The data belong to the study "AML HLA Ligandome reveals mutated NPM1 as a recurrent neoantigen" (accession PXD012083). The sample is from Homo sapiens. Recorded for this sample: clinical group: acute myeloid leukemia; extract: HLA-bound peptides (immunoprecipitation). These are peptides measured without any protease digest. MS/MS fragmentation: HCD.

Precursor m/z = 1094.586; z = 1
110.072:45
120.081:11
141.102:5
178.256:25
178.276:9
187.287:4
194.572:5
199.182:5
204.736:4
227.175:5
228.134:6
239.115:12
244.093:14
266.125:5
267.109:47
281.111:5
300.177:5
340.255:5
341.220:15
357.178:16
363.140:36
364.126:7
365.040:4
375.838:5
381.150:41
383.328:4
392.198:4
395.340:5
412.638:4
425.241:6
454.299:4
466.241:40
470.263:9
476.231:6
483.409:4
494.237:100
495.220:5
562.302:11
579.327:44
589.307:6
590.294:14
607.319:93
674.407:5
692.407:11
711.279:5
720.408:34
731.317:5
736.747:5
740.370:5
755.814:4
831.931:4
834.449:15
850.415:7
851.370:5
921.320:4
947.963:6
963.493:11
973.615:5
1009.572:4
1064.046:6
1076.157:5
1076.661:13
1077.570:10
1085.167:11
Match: HENLLINEL
Confidence in the match: confident, 99%
Close rivals: none
PTMs: none; Elemental formula: C48H79N13O16; Calculated monoisotopic mass: 1093.5768 Da; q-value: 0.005; From protein: Centrosomal protein 20 (CEP20, Q96NB1); Taxon: Homo sapiens; Residues the ladder does not order: H1-E2
Peak identities: 110.072: immonium H | 199.182: int LL-CO | 227.175: int LL | 228.134: int NL | 239.115: a2 | 244.093: int EN | 267.109: b2 | 341.220: int NLL | 357.178: y3-H2O | 381.150: b3 | 466.241: a4 | 470.263: y4-H2O | 476.231: b4-H2O | 494.237: b4 | 579.327: a5 | 589.307: b5-H2O | 590.294: b5-NH3 | 607.319: b5 | 692.407: a6 | 720.408: b6 | 834.449: b7 | 963.493: b8 | 1077.570: parent-NH3